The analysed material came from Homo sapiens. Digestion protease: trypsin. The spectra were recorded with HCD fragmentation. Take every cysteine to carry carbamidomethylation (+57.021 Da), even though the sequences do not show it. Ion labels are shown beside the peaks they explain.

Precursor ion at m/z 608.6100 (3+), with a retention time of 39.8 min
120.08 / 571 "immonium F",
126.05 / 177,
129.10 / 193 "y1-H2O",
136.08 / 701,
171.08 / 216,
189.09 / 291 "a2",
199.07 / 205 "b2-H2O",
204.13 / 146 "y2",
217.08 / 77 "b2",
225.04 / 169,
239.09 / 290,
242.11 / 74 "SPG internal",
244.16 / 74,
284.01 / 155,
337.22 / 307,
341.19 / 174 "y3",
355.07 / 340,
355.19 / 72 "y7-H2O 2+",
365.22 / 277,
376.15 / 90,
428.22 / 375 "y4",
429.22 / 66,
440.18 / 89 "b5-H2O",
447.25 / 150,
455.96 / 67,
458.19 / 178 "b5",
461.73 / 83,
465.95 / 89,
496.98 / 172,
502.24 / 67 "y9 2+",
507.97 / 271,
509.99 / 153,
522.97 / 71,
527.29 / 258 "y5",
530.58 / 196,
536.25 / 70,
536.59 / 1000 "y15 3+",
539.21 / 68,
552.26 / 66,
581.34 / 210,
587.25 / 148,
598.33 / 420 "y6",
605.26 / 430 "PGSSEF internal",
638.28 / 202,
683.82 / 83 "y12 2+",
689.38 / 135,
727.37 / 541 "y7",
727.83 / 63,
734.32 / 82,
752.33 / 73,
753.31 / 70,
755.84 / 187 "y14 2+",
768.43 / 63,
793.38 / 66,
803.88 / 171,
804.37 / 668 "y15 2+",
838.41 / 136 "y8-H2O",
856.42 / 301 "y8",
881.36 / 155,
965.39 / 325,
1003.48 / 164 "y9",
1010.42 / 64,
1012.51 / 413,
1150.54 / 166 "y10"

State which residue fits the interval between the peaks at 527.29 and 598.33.
Gap: 71.04 | Match: alanine (A) | Residue mass: 71.04

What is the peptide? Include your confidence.
- ESPGSSEFFQ(deam)EAVSHGK [0.99]